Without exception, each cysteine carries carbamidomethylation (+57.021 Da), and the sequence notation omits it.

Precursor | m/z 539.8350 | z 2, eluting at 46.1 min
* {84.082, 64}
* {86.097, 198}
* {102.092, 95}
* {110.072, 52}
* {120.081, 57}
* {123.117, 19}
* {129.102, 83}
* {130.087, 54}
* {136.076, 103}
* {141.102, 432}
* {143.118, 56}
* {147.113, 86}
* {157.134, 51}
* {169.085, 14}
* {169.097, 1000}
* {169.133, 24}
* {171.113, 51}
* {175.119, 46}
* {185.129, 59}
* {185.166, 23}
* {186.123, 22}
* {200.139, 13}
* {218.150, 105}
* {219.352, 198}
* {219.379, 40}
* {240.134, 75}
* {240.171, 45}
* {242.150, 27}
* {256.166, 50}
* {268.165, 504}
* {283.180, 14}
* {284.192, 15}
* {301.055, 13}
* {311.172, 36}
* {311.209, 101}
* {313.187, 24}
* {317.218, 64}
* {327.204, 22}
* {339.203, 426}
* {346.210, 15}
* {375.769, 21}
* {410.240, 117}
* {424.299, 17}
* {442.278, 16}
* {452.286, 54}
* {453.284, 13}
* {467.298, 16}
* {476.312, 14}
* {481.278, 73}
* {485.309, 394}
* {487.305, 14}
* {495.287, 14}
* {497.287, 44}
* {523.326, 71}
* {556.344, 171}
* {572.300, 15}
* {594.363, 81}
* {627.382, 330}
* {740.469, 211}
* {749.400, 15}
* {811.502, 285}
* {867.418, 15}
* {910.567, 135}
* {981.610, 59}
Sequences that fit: {"PAVAIAAPAVAK": "99%"}
Modifications: none | Elemental formula: C50H87N13O13 | Calculated mass: 1077.6546 Da | Precursor mass error: +0.8 ppm | Intensity explained: 82% | Cleavages seen: 10 of 11 | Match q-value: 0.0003 | Protein match: Cuticular protein 76Bd, isoform C (Cpr76Bd, M9PFX4) | Species: Drosophila melanogaster | Order not shown by the fragments: P8-A9
Identified fragments: 147.113 y1 +K; 218.150 y2 +A; 317.218 y3 +V; 485.309 y5 +PA; 556.344 y6 +A; 627.382 y7 +A; 740.469 y8 +I; 811.502 y9 +A; 910.567 y10 +V; 981.610 y11 +A; 169.097 b2 +PA; 268.165 b3 +V; 339.203 b4 +A; 452.286 b5 +I; 523.326 b6 +A; 594.363 b7 +A; 129.102 y1-18; 130.087 y1-17; 200.139 y2-18; 141.102 a2; 240.171 a3; 311.209 a4; 143.118 internal-AV-28; 157.134 internal-AI-28; 171.113 internal-AV; 185.129 internal-AI; 240.134 internal-AAP; 242.150 internal-AVA; 256.166 internal-AIA; 311.172 internal-AAPA; 327.204 internal-AIAA; 84.082 immonium K-17; 86.097 immonium L/I

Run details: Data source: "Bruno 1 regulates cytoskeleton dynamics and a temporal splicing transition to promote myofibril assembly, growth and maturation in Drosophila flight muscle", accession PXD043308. This sample is of Drosophila melanogaster origin. Recorded for this sample: material: flight muscle. Proteins were cut into peptides with trypsin. Fragment spectra were generated by HCD and measured on Q Exactive HF.